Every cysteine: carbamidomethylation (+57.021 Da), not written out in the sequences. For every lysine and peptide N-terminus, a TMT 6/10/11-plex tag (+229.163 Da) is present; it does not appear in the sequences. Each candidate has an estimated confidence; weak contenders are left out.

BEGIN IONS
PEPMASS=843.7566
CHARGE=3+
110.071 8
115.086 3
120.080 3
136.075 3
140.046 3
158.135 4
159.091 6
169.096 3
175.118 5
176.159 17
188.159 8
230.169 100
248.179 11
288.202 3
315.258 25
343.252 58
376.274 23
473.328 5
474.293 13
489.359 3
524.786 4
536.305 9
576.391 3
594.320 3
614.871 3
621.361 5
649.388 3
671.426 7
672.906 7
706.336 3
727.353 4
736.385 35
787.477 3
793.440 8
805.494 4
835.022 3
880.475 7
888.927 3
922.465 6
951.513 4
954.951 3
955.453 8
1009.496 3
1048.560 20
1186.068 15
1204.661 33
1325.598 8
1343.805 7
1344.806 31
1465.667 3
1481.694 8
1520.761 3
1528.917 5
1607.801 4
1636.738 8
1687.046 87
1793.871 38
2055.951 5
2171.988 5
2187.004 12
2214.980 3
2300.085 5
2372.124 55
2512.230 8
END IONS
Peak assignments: imm(F) at 120.080 | imm(W) at 159.091 | int(PA) at 169.096 | tag ion at 230.169 | a1 at 315.258 | b1 at 343.252 | y1 at 376.274 | b2 at 474.293 | y8²⁺ at 524.786 | y2 at 536.305 | y9-NH3²⁺ at 594.320 | b3 at 621.361 | y3 at 649.388 | b4 at 736.385 | y5 at 793.440 | y6 at 880.475 | b5 at 922.465 | y7 at 951.513 | y16²⁺ at 954.951 | b6 at 1009.496 | y8 at 1048.560 | y9 at 1204.661 | b10 at 1325.598 | b11 at 1481.694 | y13 at 1520.761 | y14 at 1607.801 | y17 at 2055.951 | y18 at 2187.004
Peptide call: LMFDWSGGSDRPASGSLCK
ID confidence: 99%
Mods: only the fixed ones
Molecular formula: C104[13C]8H175N27[15N]2O33S2
Calculated mass: 2528.2558 Da
Backbone bonds with an ion: 14 of 18
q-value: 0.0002
Source protein: Dihydropteridine reductase (NEMVEDRAFT_v1g242045, A7S0R5)
Organism: Nematostella vectensis
Order taken from the database: G7-D10, G15-S16

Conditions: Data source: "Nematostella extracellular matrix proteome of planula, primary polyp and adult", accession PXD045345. The origin of the sample is Nematostella vectensis. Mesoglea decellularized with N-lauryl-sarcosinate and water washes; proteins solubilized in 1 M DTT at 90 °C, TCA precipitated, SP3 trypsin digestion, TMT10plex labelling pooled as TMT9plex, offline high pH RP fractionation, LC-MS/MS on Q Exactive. The sample: material: decellularized mesoglea (extracellular matrix). The sample was digested using trypsin. Acquired on Q Exactive.